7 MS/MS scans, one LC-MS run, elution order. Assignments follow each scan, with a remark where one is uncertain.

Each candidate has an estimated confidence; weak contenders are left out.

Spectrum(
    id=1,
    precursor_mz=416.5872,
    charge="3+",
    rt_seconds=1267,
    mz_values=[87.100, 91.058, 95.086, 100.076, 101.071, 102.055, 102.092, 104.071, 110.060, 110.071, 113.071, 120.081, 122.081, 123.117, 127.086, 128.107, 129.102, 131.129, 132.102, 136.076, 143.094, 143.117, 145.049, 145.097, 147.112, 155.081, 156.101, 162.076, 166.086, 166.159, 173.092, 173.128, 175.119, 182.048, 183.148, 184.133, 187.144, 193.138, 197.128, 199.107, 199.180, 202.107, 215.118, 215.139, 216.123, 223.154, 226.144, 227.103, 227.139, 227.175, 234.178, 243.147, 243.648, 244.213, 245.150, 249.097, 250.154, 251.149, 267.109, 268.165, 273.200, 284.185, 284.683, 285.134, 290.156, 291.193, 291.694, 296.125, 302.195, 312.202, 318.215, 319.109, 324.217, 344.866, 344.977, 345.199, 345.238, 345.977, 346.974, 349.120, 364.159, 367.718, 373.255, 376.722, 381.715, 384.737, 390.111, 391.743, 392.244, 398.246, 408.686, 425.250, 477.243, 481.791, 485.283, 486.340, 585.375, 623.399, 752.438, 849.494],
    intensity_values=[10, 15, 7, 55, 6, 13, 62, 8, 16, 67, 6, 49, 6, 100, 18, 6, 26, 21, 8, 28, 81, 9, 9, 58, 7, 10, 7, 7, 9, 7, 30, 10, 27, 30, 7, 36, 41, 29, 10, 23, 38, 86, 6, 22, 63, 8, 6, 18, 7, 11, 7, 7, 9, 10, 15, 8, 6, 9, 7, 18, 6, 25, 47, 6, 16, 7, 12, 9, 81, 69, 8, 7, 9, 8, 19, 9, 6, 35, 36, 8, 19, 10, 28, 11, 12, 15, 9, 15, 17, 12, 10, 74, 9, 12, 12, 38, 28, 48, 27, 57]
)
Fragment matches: 102.055 = Imm-E; 110.071 = Imm-H; 145.097 = a2; 155.081 = b2-H2O; 173.092 = b2; 175.119 = y1; 268.165 = b3-H2O; 312.202 = y5^2; 364.159 = internal PEH; 367.718 = y6-H2O^2; 373.255 = y3; 376.722 = y6^2; 381.715 = b7^2; 425.250 = y7^2; 477.243 = internal LPEH; 481.791 = y8^2; 486.340 = y4; 623.399 = y5; 752.438 = y6; 849.494 = y7
Potential peptides: {"ATLLPEHIVVR": "confident, 99%"}

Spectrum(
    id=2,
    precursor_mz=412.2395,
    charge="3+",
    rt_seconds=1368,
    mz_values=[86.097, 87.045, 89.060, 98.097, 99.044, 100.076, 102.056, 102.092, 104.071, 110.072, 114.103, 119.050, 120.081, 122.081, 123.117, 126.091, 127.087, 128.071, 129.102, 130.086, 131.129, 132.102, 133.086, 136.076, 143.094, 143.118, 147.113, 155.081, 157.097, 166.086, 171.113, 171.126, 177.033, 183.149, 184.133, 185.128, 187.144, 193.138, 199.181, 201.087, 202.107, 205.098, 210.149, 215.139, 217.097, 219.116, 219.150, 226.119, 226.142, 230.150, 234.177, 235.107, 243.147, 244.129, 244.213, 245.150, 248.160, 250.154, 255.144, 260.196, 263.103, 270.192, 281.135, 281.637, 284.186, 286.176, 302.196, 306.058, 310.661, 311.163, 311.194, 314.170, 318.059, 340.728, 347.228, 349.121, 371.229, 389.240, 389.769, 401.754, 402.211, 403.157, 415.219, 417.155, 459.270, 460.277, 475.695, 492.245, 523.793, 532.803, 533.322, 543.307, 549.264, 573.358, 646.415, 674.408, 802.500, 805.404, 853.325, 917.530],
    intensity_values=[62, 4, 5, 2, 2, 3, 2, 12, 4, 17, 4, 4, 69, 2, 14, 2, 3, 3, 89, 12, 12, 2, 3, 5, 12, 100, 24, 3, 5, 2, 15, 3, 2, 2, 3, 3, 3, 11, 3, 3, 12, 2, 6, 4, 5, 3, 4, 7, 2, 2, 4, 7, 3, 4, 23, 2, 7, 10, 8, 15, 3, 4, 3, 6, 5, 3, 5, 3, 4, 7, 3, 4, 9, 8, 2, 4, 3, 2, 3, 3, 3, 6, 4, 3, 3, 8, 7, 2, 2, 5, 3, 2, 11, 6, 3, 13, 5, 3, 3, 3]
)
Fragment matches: 86.097 = Imm-L/I; 102.056 = Imm-E; 120.081 = Imm-F; 129.102 = y1-H2O; 130.086 = y1-NH3; 143.118 = a2; 147.113 = y1; 171.113 = b2; 185.128 = internal LA; 187.144 = internal TL-CO; 201.087 = internal AE; 215.139 = internal TL; 230.150 = internal KT; 235.107 = internal FD-CO; 244.129 = internal DK; 260.196 = y2; 263.103 = internal FD; 286.176 = internal TLA; 314.170 = internal LAE; 371.229 = y3-H2O; 389.240 = y3; 401.754 = y7^2; 415.219 = internal TLAE; 459.270 = y8^2; 460.277 = y4; 492.245 = internal FDKT; 523.793 = y9-H2O^2; 532.803 = y9^2; 573.358 = y5; 674.408 = y6; 802.500 = y7; 917.530 = y8
Potential peptides: {"AVFDKTLAELK": "confident, 99%"}

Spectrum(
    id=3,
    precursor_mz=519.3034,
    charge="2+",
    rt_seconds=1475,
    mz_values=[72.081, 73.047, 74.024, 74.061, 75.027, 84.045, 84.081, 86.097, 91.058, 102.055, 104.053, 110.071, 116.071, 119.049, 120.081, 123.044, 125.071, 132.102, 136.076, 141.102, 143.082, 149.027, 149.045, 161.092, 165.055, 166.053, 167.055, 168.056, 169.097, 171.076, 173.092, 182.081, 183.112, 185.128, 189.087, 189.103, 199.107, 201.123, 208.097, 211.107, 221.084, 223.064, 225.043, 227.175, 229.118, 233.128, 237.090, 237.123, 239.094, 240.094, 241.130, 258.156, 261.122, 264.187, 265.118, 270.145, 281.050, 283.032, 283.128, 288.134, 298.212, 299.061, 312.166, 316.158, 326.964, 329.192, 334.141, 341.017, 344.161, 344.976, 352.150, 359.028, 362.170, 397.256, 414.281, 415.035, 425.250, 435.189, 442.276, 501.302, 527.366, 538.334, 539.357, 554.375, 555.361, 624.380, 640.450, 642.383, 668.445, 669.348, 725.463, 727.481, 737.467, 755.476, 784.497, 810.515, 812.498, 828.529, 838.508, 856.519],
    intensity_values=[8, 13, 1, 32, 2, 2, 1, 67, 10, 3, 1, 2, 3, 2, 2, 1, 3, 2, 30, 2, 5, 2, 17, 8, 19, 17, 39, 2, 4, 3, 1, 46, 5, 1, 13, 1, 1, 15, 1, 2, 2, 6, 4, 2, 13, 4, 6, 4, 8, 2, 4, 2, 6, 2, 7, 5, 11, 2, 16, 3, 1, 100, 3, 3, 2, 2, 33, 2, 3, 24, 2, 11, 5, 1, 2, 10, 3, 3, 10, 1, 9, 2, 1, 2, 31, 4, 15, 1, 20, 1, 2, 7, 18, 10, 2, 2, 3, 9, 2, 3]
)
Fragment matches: 74.061 = a1; 86.097 = Imm-L/I; 136.076 = Imm-Y; 182.081 = y1; 241.130 = b2-NH3; 258.156 = b2; 265.118 = y2-H2O; 283.128 = y2; 298.212 = internal ALL; 312.166 = b3-NH3; 329.192 = b3; 352.150 = y3-H2O; 414.281 = a4; 425.250 = b4-NH3; 442.276 = b4; 527.366 = a5; 538.334 = b5-NH3; 555.361 = b5; 640.450 = a6; 668.445 = b6; 727.481 = a7; 737.467 = b7-H2O; 755.476 = b7; 828.529 = a8; 838.508 = b8-H2O; 856.519 = b8
Potential peptides: {"TRALLLSTY": "confident, 99%"}

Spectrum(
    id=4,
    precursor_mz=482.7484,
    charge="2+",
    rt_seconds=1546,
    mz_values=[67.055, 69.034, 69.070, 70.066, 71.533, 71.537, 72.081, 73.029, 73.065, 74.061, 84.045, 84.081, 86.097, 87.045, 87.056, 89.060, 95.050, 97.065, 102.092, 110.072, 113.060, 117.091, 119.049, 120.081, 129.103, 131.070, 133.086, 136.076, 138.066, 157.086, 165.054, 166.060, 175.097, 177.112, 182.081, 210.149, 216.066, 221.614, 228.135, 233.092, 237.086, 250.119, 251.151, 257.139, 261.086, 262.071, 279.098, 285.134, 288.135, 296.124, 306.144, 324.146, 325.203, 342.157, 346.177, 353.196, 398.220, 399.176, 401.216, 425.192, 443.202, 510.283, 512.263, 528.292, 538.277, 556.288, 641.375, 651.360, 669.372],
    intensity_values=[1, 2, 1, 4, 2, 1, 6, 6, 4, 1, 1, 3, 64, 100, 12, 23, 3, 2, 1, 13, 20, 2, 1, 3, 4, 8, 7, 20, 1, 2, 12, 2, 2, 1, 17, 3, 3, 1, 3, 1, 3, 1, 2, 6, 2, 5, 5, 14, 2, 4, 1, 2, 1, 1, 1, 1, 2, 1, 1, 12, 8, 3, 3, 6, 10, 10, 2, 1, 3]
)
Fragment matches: 74.061 = Imm-T; 86.097 = Imm-L/I; 87.056 = Imm-N; 110.072 = Imm-H; 120.081 = Imm-F; 136.076 = Imm-Y; 182.081 = y1; 228.135 = internal LN; 257.139 = a2; 279.098 = y2-NH3; 285.134 = b2; 288.135 = internal FGT-H2O; 296.124 = y2; 306.144 = internal FGT; 324.146 = b3-H2O; 342.157 = b3; 425.192 = b4-H2O; 443.202 = b4; 528.292 = a5; 538.277 = b5-H2O; 556.288 = b5; 641.375 = a6; 651.360 = b6-H2O; 669.372 = b6
Potential peptides: {"HFGTILNY": "confident, 99%"}

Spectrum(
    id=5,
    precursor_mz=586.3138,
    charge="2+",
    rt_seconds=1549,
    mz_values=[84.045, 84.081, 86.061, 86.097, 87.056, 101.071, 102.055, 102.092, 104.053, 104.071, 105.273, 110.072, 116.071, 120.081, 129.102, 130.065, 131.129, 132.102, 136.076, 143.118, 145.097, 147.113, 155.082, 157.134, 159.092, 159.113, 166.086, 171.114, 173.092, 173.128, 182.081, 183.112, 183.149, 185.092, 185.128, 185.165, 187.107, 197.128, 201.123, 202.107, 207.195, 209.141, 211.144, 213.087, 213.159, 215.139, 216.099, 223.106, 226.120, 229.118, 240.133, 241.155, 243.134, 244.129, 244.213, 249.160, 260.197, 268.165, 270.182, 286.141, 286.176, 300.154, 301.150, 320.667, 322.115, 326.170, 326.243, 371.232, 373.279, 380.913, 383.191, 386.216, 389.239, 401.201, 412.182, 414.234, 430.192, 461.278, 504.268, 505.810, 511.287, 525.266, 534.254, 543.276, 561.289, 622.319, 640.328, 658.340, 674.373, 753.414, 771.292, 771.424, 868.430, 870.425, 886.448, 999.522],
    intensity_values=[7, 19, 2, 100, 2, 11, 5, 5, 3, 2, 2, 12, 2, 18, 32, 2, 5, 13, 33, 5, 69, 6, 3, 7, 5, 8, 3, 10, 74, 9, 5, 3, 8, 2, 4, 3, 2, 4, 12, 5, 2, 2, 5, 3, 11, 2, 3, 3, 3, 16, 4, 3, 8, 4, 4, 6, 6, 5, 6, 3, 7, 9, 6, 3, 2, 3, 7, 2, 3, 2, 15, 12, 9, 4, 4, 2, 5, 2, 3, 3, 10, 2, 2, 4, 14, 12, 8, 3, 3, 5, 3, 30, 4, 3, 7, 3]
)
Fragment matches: 84.045 = Imm-E-H2O; 84.081 = Imm-K-NH3; 86.097 = Imm-L/I; 102.055 = Imm-E; 132.102 = y1; 143.118 = internal LG-CO; 145.097 = a2; 155.082 = b2-H2O; 157.134 = internal AL-CO; 171.114 = internal LG; 173.092 = b2; 183.149 = internal PL-CO; 185.092 = internal DP-CO; 185.128 = internal AL; 201.123 = internal LD-CO; 211.144 = internal PL; 213.087 = internal DP; 229.118 = internal LD; 243.134 = y2-H2O; 244.129 = internal DK; 268.165 = b3-H2O; 286.141 = internal LGD; 286.176 = b3; 300.154 = internal ALD; 301.150 = internal GDK; 326.170 = internal LDP; 371.232 = y3-H2O; 383.191 = b4-H2O; 386.216 = y7^2; 389.239 = y3; 401.201 = b4; 414.234 = internal LGDK; 430.192 = internal GDKE; 504.268 = y4; 511.287 = internal PLGDK; 543.276 = y5-H2O; 561.289 = y5; 640.328 = internal PLGDKE; 674.373 = y6; 753.414 = y7-H2O; 771.424 = y7; 868.430 = y8-H2O; 886.448 = y8; 999.522 = y9
Potential peptides: {"TALDPLGDKEI": "confident, 99%"}

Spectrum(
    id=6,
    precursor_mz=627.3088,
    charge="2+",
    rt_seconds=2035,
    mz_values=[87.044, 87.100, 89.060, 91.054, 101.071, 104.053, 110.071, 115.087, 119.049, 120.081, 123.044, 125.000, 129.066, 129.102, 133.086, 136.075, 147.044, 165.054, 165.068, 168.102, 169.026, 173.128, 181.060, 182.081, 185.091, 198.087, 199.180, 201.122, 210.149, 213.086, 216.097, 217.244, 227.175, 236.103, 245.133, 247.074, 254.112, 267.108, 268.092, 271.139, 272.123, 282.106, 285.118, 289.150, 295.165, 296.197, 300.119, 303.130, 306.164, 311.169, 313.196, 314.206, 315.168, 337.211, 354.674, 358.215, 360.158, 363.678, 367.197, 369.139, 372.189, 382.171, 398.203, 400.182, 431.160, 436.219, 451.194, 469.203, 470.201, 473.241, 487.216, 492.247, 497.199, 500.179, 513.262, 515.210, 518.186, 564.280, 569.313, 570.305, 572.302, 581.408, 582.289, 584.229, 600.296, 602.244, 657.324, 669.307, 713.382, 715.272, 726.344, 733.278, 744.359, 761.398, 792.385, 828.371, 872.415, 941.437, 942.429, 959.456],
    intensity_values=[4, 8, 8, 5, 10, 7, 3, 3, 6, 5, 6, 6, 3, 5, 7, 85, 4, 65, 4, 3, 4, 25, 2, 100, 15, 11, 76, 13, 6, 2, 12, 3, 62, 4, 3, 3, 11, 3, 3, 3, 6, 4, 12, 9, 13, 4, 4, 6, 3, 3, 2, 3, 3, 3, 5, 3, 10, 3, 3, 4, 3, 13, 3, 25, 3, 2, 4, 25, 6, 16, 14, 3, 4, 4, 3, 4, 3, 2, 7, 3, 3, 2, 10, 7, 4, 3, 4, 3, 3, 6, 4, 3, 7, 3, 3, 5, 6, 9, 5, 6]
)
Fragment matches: 101.071 = Imm-Q; 104.053 = Imm-M; 136.075 = Imm-Y; 173.128 = internal SL-CO; 182.081 = y1; 185.091 = internal PS; 198.087 = internal SQ-H2O; 199.180 = a2; 201.122 = internal SL; 213.086 = internal DP; 216.097 = internal SQ; 227.175 = b2; 245.133 = internal LM; 247.074 = internal MD; 254.112 = internal PSS-H2O; 272.123 = internal PSS; 282.106 = internal DPS-H2O; 285.118 = internal SSQ-H2O; 295.165 = y2; 300.119 = internal DPS; 303.130 = internal SSQ; 358.215 = b3; 360.158 = internal LMD; 400.182 = internal PSSQ; 431.160 = internal MDPS; 473.241 = b4; 487.216 = internal PSSQS; 492.247 = y4-H2O; 600.296 = internal PSSQSL; 657.324 = b6; 726.344 = b7-H2O; 744.359 = b7; 872.415 = b8; 941.437 = b9-H2O; 942.429 = b9-NH3; 959.456 = b9
Potential peptides: {"ILMDPSSQSLY": "confident, 99%"}

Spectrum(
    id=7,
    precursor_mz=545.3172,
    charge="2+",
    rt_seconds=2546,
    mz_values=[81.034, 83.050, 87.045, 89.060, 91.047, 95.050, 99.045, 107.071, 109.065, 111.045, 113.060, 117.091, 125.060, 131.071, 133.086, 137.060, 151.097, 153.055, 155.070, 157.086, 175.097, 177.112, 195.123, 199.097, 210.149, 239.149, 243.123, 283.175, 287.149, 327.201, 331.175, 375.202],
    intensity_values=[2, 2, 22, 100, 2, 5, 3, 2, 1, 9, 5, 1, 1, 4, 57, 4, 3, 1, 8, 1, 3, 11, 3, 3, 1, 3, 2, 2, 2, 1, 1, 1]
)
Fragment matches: no assignments
Potential peptides: no peptide assigned

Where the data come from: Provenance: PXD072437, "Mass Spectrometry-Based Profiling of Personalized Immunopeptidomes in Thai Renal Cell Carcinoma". Sample source (organism): Homo sapiens. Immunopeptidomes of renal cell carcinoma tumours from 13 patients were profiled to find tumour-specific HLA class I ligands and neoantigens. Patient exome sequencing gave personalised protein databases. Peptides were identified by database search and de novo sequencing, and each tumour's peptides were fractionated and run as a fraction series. Sample details: material: kidney tumour tissue; clinical group: renal cell carcinoma; extract: HLA class I immunopeptides (W6/32 immunoprecipitation); fraction: 4. Keep in mind that nobody digested this sample with a protease before measuring it. The mass spectrometer used for acquisition was Q Exactive HF.